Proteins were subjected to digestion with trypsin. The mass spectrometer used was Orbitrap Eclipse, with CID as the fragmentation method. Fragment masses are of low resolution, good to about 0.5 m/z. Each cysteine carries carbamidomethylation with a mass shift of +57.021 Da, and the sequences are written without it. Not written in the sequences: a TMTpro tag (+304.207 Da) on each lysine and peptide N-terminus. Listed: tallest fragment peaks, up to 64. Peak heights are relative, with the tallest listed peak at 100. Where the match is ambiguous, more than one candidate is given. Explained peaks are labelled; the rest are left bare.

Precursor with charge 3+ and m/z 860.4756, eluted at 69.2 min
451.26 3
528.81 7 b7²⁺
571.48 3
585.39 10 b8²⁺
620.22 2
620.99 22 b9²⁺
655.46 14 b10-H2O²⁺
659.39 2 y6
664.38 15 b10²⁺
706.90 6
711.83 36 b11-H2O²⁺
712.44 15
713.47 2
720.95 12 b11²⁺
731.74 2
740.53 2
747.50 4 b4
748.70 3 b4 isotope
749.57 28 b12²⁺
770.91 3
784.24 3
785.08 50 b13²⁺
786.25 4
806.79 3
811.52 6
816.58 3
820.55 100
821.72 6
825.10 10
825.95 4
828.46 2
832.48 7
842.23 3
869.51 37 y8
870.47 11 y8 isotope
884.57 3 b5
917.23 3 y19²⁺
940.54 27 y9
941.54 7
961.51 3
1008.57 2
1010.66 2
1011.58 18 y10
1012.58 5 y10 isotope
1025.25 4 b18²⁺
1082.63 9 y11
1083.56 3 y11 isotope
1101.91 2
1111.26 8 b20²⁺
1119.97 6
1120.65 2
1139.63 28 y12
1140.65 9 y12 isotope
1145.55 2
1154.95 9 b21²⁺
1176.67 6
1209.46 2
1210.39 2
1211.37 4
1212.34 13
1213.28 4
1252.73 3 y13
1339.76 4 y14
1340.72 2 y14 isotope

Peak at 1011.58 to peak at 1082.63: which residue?
Observed 71.05, residue mass 71.04, matched to alanine (A).

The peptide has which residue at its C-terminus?
Residue: arginine (R).

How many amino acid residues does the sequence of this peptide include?
The peptide is 23 residues long.

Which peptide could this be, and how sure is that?
1. SELLHGDLASLGAAAPLQTASPR 99%

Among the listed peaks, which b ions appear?
b4, b5, b7, b8, b9, b10, b11, b12, b13, b18, b20 and b21.

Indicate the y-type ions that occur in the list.
y6, y8, y9, y10, y11, y12, y13, y14 and y19.

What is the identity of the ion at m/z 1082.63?
Peak m/z 1082.63 -> y11: the last 11 residues (AAAPLQTASPR), charge 1+.

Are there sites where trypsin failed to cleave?
Missed sites: 0.